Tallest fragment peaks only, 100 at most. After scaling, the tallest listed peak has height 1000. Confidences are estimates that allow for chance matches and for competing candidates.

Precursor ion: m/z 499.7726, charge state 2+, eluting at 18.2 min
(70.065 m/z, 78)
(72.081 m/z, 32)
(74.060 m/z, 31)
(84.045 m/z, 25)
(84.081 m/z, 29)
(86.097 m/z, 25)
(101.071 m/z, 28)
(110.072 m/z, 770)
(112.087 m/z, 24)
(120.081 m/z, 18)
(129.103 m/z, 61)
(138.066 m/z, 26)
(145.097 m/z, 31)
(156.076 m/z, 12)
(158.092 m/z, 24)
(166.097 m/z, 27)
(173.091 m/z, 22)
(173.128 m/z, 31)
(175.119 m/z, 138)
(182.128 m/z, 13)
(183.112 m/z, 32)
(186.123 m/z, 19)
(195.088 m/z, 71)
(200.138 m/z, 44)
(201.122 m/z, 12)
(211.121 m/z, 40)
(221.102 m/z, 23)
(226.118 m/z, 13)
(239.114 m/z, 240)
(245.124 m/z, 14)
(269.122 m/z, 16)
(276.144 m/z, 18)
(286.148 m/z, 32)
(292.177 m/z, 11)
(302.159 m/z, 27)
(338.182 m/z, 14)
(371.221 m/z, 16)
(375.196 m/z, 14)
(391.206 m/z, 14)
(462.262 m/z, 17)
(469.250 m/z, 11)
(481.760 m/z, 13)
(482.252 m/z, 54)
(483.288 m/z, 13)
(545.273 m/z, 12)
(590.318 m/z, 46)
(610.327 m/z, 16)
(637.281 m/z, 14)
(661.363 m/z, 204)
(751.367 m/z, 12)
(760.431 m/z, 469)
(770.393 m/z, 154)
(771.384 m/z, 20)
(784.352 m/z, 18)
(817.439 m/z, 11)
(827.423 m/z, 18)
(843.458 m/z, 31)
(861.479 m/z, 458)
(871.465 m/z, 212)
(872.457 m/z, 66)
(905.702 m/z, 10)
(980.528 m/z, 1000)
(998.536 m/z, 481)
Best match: HTVAQTVSR, 99%
Theoretical neutral mass: 997.5305 Da
Share of listed intensity explained: 58%
Species: Homo sapiens
Neutral mass: 997.531 Da
Peak annotations: 72.081 [Imm-V]; 74.060 [Imm-T]; 84.045 [Imm-Q-NH3]; 101.071 [Imm-Q]; 110.072 [Imm-H]; 112.087 [Imm-R-NH3]; 158.092 [y1-NH3+]; 173.128 [int(TV-CO)]; 175.119 [y1+]; 183.112 [int(TV-H2O)]; 201.122 [int(TV)]; 211.121 [a2+]; 221.102 [b2-H2O+]; 239.114 [b2+]; 245.124 [y2-NH3+]; 338.182 [b3+]; 391.206 [b4-H2O+]; 462.262 [y4+]; 590.318 [y5+]; 661.363 [y6+]; 760.431 [y7+]; 843.458 [y8-H2O+]; 861.479 [y8+]; 998.536 [parent+]

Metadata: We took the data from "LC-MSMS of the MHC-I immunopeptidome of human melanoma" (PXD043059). This sample is of Homo sapiens origin. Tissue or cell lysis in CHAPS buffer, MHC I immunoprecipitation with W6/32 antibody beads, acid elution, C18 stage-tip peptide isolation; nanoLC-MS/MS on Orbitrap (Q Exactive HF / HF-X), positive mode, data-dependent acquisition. Experimental condition: extract: MHC class I immunoprecipitated peptides. No enzymatic digestion preceded the measurement of these peptides.